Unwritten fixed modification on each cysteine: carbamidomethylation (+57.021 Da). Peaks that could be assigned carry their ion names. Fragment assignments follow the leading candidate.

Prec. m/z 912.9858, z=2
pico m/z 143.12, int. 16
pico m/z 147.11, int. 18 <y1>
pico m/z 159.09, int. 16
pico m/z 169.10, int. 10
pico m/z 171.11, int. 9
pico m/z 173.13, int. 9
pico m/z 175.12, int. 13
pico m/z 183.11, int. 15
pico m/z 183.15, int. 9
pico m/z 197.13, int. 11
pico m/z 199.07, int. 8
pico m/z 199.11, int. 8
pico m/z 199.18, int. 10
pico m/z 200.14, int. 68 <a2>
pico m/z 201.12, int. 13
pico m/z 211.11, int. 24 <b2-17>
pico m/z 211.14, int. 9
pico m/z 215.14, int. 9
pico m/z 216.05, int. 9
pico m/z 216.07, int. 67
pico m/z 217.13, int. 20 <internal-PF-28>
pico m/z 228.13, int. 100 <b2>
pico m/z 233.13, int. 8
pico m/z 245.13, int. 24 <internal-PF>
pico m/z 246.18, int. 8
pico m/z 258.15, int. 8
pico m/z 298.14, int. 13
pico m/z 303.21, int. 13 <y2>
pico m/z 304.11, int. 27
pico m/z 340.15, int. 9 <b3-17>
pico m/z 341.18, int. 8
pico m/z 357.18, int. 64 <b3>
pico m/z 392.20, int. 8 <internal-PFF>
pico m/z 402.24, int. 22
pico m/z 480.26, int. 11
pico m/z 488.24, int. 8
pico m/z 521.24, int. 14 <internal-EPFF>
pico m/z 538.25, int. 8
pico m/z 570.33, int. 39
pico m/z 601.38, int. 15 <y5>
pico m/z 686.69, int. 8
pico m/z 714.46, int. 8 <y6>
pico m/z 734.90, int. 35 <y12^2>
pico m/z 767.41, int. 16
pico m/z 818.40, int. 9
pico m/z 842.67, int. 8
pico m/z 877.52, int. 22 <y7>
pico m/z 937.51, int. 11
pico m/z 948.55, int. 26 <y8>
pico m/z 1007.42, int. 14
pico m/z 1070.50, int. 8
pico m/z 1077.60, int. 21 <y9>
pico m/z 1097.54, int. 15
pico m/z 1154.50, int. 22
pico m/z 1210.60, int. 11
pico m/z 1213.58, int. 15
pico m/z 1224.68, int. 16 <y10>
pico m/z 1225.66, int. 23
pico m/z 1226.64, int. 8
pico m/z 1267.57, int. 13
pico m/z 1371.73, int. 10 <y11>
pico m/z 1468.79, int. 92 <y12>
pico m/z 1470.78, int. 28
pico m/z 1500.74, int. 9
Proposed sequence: NLEPFFEAYINALRK (confidence 0.99)
Modifications: none
Formula: C86H129N21O23
Error: +0.0 ppm
Explained intensity: 49%
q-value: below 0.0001
Taxon: Bos taurus
Neutral mass: 1823.957 Da
Stretches of unproven order: N1-L2, N11-L13

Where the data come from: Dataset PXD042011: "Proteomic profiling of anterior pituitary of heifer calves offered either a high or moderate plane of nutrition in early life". The sample material stems from Bos taurus. Sample details: material: anterior pituitary; time: 21 weeks of age. Digested with trypsin. Spectra were recorded on Q Exactive HF using HCD fragmentation.